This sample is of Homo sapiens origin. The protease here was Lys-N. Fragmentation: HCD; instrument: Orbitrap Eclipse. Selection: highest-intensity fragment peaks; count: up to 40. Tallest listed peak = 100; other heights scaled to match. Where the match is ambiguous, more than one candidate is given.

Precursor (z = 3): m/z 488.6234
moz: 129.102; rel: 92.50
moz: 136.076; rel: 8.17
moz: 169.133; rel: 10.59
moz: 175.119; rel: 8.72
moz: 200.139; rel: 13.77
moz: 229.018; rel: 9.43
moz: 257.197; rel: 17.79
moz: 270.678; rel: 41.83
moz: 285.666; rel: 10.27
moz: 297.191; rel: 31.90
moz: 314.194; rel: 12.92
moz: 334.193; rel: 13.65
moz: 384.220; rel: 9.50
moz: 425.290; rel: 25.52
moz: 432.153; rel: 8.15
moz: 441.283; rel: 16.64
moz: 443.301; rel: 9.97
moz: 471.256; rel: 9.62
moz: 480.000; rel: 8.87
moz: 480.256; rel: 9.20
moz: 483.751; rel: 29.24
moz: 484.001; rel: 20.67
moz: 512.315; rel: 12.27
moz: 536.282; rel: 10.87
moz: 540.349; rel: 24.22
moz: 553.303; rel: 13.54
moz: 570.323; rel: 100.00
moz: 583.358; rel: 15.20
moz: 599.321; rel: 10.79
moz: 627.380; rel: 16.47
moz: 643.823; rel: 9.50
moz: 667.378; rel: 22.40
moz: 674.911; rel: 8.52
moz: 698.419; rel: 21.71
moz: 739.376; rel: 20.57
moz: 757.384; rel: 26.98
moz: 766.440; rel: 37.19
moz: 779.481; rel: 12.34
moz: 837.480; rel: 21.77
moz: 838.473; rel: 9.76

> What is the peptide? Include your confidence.
1) KAQLEPVASPAKKP: secure, 99%

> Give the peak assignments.
200.139 b2, 257.197 int(KK), 270.678 y5 2+, 285.666 b5 2+, 297.191 int(PAK), 314.194 y6 2+, 334.193 b6 2+, 441.283 b4, 443.301 y4, 540.349 y5, 553.303 b5-NH3, 570.323 b5, 627.380 y6, 667.378 b6, 698.419 y7, 766.440 b7, 779.481 y8-H2O, 837.480 b8

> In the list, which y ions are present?
y4, y5, y6 and y7.